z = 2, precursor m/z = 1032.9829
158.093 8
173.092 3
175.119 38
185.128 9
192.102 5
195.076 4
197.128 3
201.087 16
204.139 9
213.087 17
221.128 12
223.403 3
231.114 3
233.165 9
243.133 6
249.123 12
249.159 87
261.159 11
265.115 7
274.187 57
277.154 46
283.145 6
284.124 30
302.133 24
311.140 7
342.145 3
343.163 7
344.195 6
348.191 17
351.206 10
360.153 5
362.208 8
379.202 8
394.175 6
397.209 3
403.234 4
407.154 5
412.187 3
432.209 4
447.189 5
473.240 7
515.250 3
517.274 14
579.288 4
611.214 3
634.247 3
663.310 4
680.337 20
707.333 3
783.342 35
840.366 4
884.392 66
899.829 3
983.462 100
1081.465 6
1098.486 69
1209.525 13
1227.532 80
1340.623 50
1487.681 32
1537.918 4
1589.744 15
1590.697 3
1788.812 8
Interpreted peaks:
| m/z | ion |
|---|---|
| 175.119 | y1 |
| 274.187 | y2 |
| 403.234 | y3 |
| 517.274 | y4 |
| 680.337 | y5 |
| 783.342 | y6 |
| 884.392 | y7 |
| 983.462 | y8 |
| 1098.486 | y9 |
| 1227.532 | y10 |
| 1340.623 | y11 |
| 1487.681 | y12 |
| 1788.812 | y15 |
| 277.154 | b2 |
| 348.191 | b3 |
| 158.093 | y1-NH3 |
| 663.310 | y5-NH3 |
| 1081.465 | y9-NH3 |
| 1209.525 | y10-H2O |
| 707.333 | b6-H2O |
| 249.159 | a2 |
| 173.092 | int(AE-CO) |
| 185.128 | int(IA) |
| 201.087 | int(AE) |
| 221.128 | int(TF-CO) |
| 231.114 | int(TF-H2O) |
| 233.165 | int(FL-CO) |
| 243.133 | int(LE) |
| 249.123 | int(TF) |
| 261.159 | int(FL) |
| 284.124 | int(AET-H2O) |
| 302.133 | int(AET) |
| 343.163 | int(NEV) |
| 344.195 | int(TFL-H2O) |
| 362.208 | int(TFL) |
| 407.154 | int(YNE) |
Top hit: YIAETFLEDVTCYNEVR
Confidence: 99%
Modifications: none; Molecular formula: C92H137N21O31S; Calculated mass: 2063.9510 Da; Precursor mass error: +0.1 ppm; From protein: Purine nucleoside phosphorylase DeoD-type (deoD, A0A0B6AX33); Location: 27-43; Measured neutral mass: 2063.951 Da

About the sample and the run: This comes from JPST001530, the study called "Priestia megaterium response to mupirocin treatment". Species sampled: Priestia megaterium NBRC 15308 = ATCC 14581. Conditions of this sample: strain: NBRC 15308 (ATCC 14581). The sample was digested using trypsin. The mass spectrometer was Q Exactive.